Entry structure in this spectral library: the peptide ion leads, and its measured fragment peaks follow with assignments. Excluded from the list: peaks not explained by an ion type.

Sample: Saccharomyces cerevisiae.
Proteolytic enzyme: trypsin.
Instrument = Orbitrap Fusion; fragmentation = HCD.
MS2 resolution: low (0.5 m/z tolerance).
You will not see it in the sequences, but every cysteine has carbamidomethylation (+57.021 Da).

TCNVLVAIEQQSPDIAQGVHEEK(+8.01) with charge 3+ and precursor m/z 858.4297
mass=234.02, height=160 <a2>
mass=262.02, height=999 <b2>
mass=284.19, height=213 <y2>
mass=376.06, height=519 <b3>
mass=377.04, height=160 <b3+i>
mass=413.22, height=98 <y3>
mass=447.15, height=238 <a4>
mass=475.10, height=619 <b4>
mass=550.23, height=366 <y4>
mass=551.16, height=112 <y4+i>
mass=570.21, height=208 <b5-H2O>
mass=588.25, height=175 <b5>
mass=615.79, height=254 <y11^2>
mass=659.45, height=265 <y12^2>
mass=669.27, height=151 <b6-H2O>
mass=687.32, height=204 <b6>
mass=706.26, height=269 <y6>
mass=834.48, height=224 <y7>
mass=905.44, height=309 <y8>
mass=906.43, height=135 <y8+i>
mass=908.68, height=199 <y16^2>
mass=944.07, height=759 <y17^2>
mass=993.60, height=711 <y18^2>
mass=1018.50, height=116 <y9>
mass=1050.24, height=771 <y19^2>
mass=1156.80, height=127 <y21^2>
Reliability: 0.99